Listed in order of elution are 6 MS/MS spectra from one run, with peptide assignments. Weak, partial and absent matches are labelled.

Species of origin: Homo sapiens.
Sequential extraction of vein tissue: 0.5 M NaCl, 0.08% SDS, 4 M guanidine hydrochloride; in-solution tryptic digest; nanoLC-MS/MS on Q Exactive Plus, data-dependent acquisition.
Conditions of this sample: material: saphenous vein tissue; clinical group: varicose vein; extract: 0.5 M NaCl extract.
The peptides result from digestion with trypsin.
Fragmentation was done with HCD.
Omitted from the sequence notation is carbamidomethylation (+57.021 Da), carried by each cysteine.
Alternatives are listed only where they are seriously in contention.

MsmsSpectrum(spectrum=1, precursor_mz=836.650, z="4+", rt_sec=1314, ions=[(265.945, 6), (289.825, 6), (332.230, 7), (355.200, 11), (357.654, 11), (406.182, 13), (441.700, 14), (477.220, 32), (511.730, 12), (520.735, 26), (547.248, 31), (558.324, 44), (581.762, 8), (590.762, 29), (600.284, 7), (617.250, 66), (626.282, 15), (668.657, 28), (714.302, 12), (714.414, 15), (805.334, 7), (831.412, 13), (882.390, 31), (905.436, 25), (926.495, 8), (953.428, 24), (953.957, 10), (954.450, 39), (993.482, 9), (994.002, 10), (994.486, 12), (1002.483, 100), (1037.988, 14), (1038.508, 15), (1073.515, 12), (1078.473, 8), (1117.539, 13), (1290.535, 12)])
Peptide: RSEDEPPAASASAAPPPQRDEEEPDGVPEKGK
Confidence: very likely
PTMs: none; Share of listed intensity explained: 80%; Source protein: PRKC apoptosis WT1 regulator protein (PAWR, Q96IZ0)
Interpreted peaks:
* 332.230 = y3+
* 357.654 = b6++
* 406.182 = b7++
* 441.700 = b8++
* 477.220 = b9++
* 511.730 = b10-H2O++
* 520.735 = b10++
* 547.248 = b11-H2O++
* 558.324 = y5+
* 590.762 = b12-H2O++
* 617.250 = b5+
* 626.282 = b13-H2O++
* 668.657 = y18+++
* 714.302 = b6+
* 714.414 = y7+
* 882.390 = b8+
* 905.436 = y16++
* 926.495 = y9+
* 953.428 = b9+
* 953.957 = y17++
* 993.482 = y18-H2O++
* 1002.483 = y18++
* 1037.988 = y19++
* 1038.508 = y10-NH3+
* 1073.515 = y20++

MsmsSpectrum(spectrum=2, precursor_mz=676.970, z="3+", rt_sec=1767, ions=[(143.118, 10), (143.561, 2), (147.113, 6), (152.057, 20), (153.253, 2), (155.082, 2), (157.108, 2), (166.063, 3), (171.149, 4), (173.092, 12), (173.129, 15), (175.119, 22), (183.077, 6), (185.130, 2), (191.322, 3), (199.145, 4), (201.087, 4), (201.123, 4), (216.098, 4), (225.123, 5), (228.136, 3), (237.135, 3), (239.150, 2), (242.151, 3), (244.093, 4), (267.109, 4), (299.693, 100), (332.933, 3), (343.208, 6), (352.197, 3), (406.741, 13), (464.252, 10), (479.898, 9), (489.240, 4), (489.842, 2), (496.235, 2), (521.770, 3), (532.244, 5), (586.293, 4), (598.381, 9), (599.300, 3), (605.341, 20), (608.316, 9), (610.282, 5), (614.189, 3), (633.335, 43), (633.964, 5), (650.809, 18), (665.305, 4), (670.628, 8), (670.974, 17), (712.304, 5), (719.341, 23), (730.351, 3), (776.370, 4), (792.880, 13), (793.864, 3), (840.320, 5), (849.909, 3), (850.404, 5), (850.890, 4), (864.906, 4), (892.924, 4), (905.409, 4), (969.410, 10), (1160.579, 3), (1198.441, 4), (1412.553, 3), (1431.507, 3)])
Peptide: EAEN[+0.9840]FHEEDDVDVRPAR
Confidence: likely
Alternative assignments: EAENFHEEDDVDVRPAR selected as M+1 (long shot)
Source protein: Nexilin (NEXN, Q0ZGT2)
Interpreted peaks (first sequence):
* 157.108 = y1-H2O+
* 173.092 = a2+
* 175.119 = y1+
* 183.077 = b2-H2O+
* 201.087 = b2+
* 267.109 = HE internal
* 299.693 = y5++
* 343.208 = y3+
* 406.741 = y7++
* 464.252 = y8++
* 521.770 = y9++
* 586.293 = y10++
* 598.381 = y5+
* 650.809 = y11++
* 670.974 = precursor-H2O+++
* 719.341 = y12++
* 792.880 = y13++
* 840.320 = b7-H2O+
* 1431.507 = b12+

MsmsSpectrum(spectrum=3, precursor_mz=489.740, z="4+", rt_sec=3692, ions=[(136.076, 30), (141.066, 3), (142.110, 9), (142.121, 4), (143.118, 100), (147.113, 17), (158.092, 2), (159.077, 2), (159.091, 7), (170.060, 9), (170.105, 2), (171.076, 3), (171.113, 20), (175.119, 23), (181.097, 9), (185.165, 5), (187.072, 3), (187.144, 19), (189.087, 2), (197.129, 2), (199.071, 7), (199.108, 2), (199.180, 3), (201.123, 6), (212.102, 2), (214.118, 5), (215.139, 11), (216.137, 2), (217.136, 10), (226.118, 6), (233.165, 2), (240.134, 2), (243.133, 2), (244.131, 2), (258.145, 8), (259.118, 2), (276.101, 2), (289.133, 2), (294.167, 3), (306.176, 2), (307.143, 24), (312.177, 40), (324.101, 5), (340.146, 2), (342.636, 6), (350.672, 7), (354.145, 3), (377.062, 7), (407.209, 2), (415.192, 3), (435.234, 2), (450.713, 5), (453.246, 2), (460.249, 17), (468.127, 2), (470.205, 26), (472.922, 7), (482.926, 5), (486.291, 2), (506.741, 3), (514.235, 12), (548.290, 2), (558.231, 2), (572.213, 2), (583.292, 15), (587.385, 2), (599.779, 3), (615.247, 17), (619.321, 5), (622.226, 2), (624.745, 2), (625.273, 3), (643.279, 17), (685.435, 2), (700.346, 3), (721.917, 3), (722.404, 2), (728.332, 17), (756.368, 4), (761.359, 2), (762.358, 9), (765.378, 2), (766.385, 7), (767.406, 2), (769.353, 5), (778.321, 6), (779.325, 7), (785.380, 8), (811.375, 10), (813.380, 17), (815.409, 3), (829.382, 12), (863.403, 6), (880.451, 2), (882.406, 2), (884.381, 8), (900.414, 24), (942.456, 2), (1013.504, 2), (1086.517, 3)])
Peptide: IGGDRNDITLSGLESDHR selected as M+1
Confidence: likely
Alternative assignments: IGGDRN[+0.9840]DITLSGLESDHR (long shot)
Source protein: Tenascin-X (TNXB, P22105)
Interpreted peaks (first sequence):
* 143.118 = a2+
* 158.092 = y1-NH3+
* 171.113 = b2+
* 175.119 = y1+
* 240.134 = LSG-H2O internal
* 258.145 = LSG internal
* 294.167 = y2-H2O+
* 312.177 = y2+
* 450.713 = y8++
* 514.235 = y4+
* 625.273 = y5-H2O+
* 643.279 = y5+
* 728.332 = b7+
* 756.368 = y6+
* 813.380 = y7+
* 882.406 = y8-H2O+
* 900.414 = y8+
* 942.456 = b9+
* 1013.504 = y9+

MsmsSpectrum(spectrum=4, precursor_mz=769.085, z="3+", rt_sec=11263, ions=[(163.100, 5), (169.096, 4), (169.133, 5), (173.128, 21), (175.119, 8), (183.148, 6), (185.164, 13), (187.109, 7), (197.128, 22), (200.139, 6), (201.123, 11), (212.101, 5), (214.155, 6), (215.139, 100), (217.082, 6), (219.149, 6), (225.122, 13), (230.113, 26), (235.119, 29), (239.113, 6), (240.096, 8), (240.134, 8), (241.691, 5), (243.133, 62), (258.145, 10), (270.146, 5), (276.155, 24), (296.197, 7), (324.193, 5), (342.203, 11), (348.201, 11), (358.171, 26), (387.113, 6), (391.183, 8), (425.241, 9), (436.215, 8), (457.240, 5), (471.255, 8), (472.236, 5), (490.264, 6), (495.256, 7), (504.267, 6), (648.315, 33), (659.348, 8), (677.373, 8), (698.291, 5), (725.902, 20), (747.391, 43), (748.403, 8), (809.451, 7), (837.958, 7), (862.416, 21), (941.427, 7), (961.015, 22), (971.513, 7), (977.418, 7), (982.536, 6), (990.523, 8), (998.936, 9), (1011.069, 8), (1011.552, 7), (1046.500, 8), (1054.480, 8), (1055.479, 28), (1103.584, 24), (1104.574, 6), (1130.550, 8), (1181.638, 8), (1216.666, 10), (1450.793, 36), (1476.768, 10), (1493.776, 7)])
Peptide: [+43.0058]-ELVTQQLPHLLKDVGSLDEK
Confidence: near certain
PTMs: carbamylation on the N-terminus; Share of listed intensity explained: 35%; Source protein: Protein S100-A13 (S100A13, Q99584)
Interpreted peaks:
* 258.145 = a2+
* 276.155 = y2+
* 348.201 = LPH internal
* 358.171 = TQQ internal
* 391.183 = y3+
* 457.240 = VTQQ internal
* 471.255 = TQQL internal
* 504.267 = y4+
* 648.315 = y6+
* 677.373 = y12++
* 725.902 = y13++
* 747.391 = y7+
* 837.958 = y15-NH3++
* 862.416 = y8+
* 961.015 = y17++
* 990.523 = y9+
* 1103.584 = y10+
* 1216.666 = y11+
* 1450.793 = y13+

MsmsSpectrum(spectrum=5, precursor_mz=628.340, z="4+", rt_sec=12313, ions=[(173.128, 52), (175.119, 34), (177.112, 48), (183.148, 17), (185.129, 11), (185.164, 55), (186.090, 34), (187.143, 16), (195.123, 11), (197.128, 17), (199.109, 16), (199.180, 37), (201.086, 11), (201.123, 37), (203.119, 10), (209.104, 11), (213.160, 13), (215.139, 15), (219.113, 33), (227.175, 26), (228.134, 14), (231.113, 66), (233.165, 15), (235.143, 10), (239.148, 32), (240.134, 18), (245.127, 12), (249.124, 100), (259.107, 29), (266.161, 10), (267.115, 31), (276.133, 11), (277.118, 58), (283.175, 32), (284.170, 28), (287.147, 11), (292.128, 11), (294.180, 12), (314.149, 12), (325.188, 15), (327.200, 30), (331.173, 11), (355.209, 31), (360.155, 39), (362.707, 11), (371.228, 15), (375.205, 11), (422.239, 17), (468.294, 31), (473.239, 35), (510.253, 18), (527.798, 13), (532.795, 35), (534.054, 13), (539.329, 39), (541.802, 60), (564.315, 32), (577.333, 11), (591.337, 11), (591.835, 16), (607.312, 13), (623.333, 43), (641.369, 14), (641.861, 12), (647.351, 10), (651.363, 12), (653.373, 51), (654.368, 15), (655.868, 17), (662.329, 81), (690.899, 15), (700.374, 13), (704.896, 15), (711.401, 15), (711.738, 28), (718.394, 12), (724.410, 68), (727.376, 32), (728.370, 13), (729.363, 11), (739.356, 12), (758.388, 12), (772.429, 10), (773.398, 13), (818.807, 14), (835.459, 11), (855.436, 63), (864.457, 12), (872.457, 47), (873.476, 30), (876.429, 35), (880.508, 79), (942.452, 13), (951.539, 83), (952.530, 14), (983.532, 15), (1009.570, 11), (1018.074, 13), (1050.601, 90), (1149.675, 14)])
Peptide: EFTPPVQ[+0.9840]AAYQKVVAGVANALAHK
Confidence: likely
Alternative assignments: EFTPPVQAAYQ[+0.9840]KVVAGVANALAHK (long shot); EFTPPVQAAYQKVVAGVANALAHK selected as M+1 (long shot)
Source protein: Hemoglobin subunit beta (HBB, P68871)
Interpreted peaks (first sequence):
* 228.134 = VAG internal
* 249.124 = a2+
* 259.107 = b2-H2O+
* 266.161 = y2-H2O+
* 277.118 = b2+
* 284.170 = y2+
* 294.180 = PPV internal
* 355.209 = y3+
* 360.155 = b3-H2O+
* 362.707 = y7++
* 468.294 = y4+
* 534.054 = y21++++
* 539.329 = y5+
* 653.373 = y6+
* 711.738 = y21+++
* 724.410 = y7+
* 880.508 = y9+
* 942.452 = b9+
* 951.539 = y10+
* 1050.601 = y11+
* 1149.675 = y12+

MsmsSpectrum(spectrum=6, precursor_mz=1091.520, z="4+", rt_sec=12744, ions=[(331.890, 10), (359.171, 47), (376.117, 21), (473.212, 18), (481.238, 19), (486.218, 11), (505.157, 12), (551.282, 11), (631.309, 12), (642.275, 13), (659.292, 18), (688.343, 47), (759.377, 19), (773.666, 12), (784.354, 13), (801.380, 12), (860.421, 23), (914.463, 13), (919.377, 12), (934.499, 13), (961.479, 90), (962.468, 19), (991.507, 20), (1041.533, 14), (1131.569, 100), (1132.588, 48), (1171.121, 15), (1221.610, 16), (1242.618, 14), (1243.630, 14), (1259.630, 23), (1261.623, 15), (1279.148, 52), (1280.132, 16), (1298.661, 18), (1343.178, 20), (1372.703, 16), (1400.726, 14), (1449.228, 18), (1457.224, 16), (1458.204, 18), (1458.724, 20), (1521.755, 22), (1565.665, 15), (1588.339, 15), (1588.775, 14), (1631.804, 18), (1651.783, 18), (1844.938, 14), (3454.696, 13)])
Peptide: AAPFNNWMEGAMEDLQDTFIVHTIEEIQGLTTAHEQFK selected as M+1
Confidence: very likely
PTMs: none; Share of listed intensity explained: 64%; Source protein: Alpha-actinin-1 (ACTN1, P12814)
Interpreted peaks:
* 359.171 = PFN internal
* 376.117 = MED internal
* 473.212 = PFNN internal
* 481.238 = y8++
* 486.218 = EDLQ internal
* 551.282 = y4+
* 659.292 = PFNNW internal
* 688.343 = y5+
* 759.377 = y6+
* 784.354 = b7-NH3+
* 801.380 = b7+
* 860.421 = y7+
* 914.463 = y16-NH3++
* 961.479 = y8+
* 991.507 = y17++
* 1131.569 = y10+
* 1171.121 = y20++
* 1242.618 = y11-NH3+
* 1243.630 = y11-NH3+ isotope
* 1259.630 = y11+
* 1279.148 = y22++
* 1343.178 = y23++
* 1372.703 = y12+
* 1457.224 = y25++
* 1521.755 = y26++
* 1844.938 = y16+